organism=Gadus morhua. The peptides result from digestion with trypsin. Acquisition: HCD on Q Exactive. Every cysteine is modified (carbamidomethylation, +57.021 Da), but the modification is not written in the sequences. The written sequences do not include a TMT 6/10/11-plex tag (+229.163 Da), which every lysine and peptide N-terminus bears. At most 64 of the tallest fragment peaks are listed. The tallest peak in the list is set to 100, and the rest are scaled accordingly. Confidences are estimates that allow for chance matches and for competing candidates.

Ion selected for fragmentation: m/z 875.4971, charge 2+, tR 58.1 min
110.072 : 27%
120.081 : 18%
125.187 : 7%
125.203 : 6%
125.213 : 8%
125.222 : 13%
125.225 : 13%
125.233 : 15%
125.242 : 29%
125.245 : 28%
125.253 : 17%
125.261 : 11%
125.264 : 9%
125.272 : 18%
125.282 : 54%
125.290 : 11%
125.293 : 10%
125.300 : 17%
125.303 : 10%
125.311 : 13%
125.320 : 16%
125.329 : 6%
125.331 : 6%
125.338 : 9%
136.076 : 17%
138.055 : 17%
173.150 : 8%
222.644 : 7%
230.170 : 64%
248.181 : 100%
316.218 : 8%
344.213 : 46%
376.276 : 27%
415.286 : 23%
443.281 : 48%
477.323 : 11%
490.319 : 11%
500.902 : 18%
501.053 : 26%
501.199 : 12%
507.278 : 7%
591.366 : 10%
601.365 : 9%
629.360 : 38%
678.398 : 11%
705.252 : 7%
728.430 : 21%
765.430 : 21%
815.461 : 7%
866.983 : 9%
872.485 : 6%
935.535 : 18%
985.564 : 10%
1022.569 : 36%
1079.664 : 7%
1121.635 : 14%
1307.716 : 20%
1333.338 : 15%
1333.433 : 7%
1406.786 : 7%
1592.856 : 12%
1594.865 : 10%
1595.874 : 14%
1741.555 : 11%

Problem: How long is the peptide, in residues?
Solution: 12 residues in total.

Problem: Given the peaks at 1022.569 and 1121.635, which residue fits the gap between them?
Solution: The difference is 99.066, which corresponds to valine (V), residue mass 99.068.

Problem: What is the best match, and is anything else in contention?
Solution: NVWVSGLSSNTK
Assignment confidence: very strong, 99%

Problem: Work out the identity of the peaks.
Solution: 230.170 -> intact tag, 443.281 -> b(2), 344.213 -> b(1), 629.360 -> b(3), 1022.569 -> y(8), 376.276 -> y(1), 415.286 -> a(2), 765.430 -> y(5), 728.430 -> b(4), 1307.716 -> y(10), 935.535 -> y(7), 1121.635 -> y(9), 678.398 -> y(4), 477.323 -> y(2), 985.564 -> b(7), 591.366 -> y(3), 601.365 -> a(3), 866.983 -> prec-NH3++, 316.218 -> a(1), 1406.786 -> y(11), 815.461 -> b(5), 872.485 -> b(6)

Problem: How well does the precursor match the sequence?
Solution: With a calculated m/z of 875.4986, the error comes to -1.7 ppm.